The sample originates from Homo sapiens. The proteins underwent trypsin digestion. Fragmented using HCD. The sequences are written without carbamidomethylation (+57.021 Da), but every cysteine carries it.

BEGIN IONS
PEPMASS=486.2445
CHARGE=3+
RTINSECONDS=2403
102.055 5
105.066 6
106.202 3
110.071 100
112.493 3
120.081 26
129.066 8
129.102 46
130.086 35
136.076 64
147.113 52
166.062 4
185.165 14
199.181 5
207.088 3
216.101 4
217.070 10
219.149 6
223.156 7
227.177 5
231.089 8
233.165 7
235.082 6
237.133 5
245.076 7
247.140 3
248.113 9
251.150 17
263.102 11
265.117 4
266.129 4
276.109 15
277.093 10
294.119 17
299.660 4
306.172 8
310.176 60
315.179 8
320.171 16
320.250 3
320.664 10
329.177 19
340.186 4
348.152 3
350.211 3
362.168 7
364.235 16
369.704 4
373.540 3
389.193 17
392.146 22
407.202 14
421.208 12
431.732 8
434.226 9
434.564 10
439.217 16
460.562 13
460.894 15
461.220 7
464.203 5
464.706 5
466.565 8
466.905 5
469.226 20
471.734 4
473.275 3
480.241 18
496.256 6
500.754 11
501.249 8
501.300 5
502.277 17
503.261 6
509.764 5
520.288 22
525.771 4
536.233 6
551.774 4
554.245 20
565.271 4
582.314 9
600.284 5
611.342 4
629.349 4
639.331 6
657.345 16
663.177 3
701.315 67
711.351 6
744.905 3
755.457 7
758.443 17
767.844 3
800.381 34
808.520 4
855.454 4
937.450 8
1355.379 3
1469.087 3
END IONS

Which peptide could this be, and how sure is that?
[Acetyl]-NHLLHVFDEYK (prob. 0.99)

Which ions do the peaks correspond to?
102.055 [Imm-E], 110.071 [Imm-H], 120.081 [Imm-F], 129.066 [a1], 129.102 [y1-18], 130.086 [y1-17], 136.076 [Imm-Y], 147.113 [y1], 199.181 [internal-LL-28], 223.156 [internal-HL-28], 227.177 [internal-LL], 237.133 [internal-HV], 245.076 [internal-DE], 251.150 [internal-HL], 263.102 [internal-FD], 266.129 [a2], 276.109 [b2-18], 277.093 [b2-17], 294.119 [b2], 310.176 [y2], 320.171 [b5-18^2+], 320.664 [b5-17^2+], 329.177 [b5^2+], 362.168 [internal-VFD], 364.235 [internal-HLL], 369.704 [b6-18^2+], 389.193 [b3-18], 392.146 [internal-FDE], 407.202 [b3], 421.208 [y3-18], 434.226 [y10^3+], 434.564 [y10^3+ M+1], 439.217 [y3], 469.226 [y7^2+], 480.241 [parent-18^3+], 500.754 [b8-18^2+], 501.249 [b8-17^2+], 502.277 [b4-18], 503.261 [b4-17], 509.764 [b8^2+], 520.288 [b4], 525.771 [y8^2+], 536.233 [y4-18], 554.245 [y4], 565.271 [b9-18^2+], 582.314 [y9^2+], 629.349 [a5], 639.331 [b5-18], 657.345 [b5], 701.315 [y5], 800.381 [y6], 937.450 [y7]